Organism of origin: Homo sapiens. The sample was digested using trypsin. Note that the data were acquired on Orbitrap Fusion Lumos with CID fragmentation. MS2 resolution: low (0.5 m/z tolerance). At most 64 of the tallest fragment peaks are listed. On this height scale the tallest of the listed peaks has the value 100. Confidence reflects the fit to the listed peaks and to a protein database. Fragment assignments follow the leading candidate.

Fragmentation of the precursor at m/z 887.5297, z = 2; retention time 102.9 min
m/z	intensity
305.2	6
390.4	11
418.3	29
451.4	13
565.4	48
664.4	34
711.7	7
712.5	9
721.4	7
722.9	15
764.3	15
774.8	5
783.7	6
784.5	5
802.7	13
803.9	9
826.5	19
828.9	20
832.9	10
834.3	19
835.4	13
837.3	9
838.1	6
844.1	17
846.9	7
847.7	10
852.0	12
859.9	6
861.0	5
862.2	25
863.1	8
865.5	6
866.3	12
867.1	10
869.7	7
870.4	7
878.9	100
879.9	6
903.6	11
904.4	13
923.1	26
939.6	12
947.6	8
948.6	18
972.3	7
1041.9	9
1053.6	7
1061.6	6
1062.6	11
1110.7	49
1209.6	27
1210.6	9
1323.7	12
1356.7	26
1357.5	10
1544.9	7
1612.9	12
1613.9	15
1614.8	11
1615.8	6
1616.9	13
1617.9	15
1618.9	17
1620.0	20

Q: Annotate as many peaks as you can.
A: 451.4 is y1 | 712.5 is y3 | 826.5 is y4 | 939.6 is y5 | 1053.6 is y6 | 1110.7 is y7 | 1356.7 is y9 | 418.3 is b1 | 664.4 is b3 | 721.4 is b4 | 948.6 is b6 | 1062.6 is b7 | 1323.7 is b9 | 390.4 is a1 | 565.4 is y2 or b2 | 1209.6 is y8 or b8 | 878.9 is precursor-H2O(2+) | 1357.5 is y9 13C

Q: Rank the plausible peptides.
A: [TMTpro]-LFVGNLNFNK[TMTpro] 99%

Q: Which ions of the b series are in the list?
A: b1, b3, b4, b6, b7 and b9.

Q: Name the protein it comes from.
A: Nucleolin (NCL, P19338), residues 309 to 318.

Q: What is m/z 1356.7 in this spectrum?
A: m/z 1356.7: y9, the last 9 residues (FVGNLNFNK), charge 1+.

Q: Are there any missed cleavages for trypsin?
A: None.